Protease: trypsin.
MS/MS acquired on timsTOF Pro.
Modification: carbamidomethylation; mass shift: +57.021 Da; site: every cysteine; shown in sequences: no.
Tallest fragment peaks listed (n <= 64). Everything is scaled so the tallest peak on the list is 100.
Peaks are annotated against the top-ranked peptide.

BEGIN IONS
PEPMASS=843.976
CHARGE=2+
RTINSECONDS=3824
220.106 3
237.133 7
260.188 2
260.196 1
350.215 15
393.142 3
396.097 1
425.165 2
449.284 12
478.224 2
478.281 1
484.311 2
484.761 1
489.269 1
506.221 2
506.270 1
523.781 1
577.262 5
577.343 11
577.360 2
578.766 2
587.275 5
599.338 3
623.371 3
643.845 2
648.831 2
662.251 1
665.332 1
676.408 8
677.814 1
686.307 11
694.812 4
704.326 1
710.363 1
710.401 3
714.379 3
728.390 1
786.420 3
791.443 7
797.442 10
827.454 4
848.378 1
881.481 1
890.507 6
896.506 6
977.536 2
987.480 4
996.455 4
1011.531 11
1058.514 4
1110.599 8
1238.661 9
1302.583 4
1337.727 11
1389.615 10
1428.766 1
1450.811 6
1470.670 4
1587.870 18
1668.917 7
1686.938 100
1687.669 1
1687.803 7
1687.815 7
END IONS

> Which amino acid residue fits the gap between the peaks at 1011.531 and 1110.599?
For a gap of 99.068, the match is valine (V), with residue mass 99.068.

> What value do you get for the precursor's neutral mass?
Multiplying (m/z − 1.00728) by 2 gives a neutral mass of 1685.937 Da.

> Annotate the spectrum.
237.133 b2, 260.196 y2, 350.215 b3, 425.165 int SSSY, 449.284 b4, 489.269 b9^2, 506.270 y9^2, 523.781 b10-H2O^2, 577.343 b5, 623.371 y5, 648.831 b12-H2O^2, 676.408 b6, 710.401 y6, 714.379 b13^2, 791.443 b7, 797.442 y7, 890.507 b8, 896.506 y8, 977.536 b9, 1011.531 y9, 1110.599 y10, 1238.661 y11, 1337.727 y12, 1450.811 y13, 1587.870 y14, 1686.938 p

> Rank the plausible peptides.
VHIVQVDVSSSYILK, probability 99%

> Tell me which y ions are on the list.
y2, y5, y6, y7, y8, y9, y10, y11, y12, y13 and y14.

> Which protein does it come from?
C1 inhibitor (c1 Inh, Q70W32, Oncorhynchus mykiss), residues 106 to 120 (other genes whose proteins hold it: 8).

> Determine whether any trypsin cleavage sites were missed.
None.

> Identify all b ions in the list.
b2, b3, b4, b5, b6, b7, b8, b9 and b13.